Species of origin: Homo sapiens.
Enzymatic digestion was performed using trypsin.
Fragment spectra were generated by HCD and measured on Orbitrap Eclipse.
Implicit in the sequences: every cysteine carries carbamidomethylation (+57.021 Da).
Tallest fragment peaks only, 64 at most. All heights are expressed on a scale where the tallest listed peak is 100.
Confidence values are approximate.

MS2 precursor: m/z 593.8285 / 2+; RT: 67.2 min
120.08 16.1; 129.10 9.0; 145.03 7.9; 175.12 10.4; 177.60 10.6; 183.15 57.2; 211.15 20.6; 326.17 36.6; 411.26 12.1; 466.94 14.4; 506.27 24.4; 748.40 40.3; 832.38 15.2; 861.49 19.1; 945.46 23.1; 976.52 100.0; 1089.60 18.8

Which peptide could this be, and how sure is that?
1. PIDILEMLSR	99%

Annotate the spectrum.
976.52: y8, 183.15: a2, 748.40: y6, 326.17: b3, 506.27: y4, 211.15: b2, 861.49: y7, 1089.60: y9, 175.12: y1

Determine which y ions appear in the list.
y1, y4, y6, y7, y8 and y9.

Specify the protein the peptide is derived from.
mRNA-decapping enzyme 1A (DCP1A, Q9NPI6), residues 154 to 163.